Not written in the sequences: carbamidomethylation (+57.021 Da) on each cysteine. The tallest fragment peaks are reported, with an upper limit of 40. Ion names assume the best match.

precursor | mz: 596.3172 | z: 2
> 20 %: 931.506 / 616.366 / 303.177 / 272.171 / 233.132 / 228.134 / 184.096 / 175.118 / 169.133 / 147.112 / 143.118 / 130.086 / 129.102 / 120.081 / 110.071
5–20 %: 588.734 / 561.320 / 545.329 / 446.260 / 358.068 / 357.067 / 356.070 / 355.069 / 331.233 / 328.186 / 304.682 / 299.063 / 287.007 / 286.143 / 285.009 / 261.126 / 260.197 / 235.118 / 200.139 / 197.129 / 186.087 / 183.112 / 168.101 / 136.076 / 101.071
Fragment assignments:
147.112,y1 +K
260.197,y2 +L
331.233,y3 +A
446.260,y4 +D
545.329,y5 +V
616.366,y6 +A
931.506,y8 +SK[+100.0160]
261.126,b2 +M[+15.9949]L
129.102,y1-18
130.086,y1-17
197.129,b2-64
233.132,a2
Candidate: M[+15.9949]LSK[+100.0160]AVDALK (99%)
Chemical formula: C51H90N12O18S
Calculated monoisotopic mass: 1190.6217 Da
Precursor mass error: -1.5 ppm
Bond coverage: 7 of 9
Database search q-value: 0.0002
Protein match: Methylglutaconyl-CoA hydratase, mitochondrial (Auh, Q9JLZ3)
Protein positions: 85-94
Residues the ladder does not order: M1-L2, S3-K4

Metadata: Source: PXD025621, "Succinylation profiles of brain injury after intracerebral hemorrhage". The sample originates from Mus musculus. The study asks how lysine succinylation of brain proteins changes after intracerebral hemorrhage in mice. Hemorrhage was induced by collagenase injection into the left striatum, with saline-injected sham controls. Brain tissue was taken 3 days later for label-free quantitative succinylproteomics, with three biological replicates per group. Experimental condition: strain: C57BL/6; material: brain tissue; treatment: sham (saline injection); time: 3 days after surgery; extract: succinyllysine-enriched peptides. Digest: trypsin. Instrument = Q Exactive HF; fragmentation = HCD.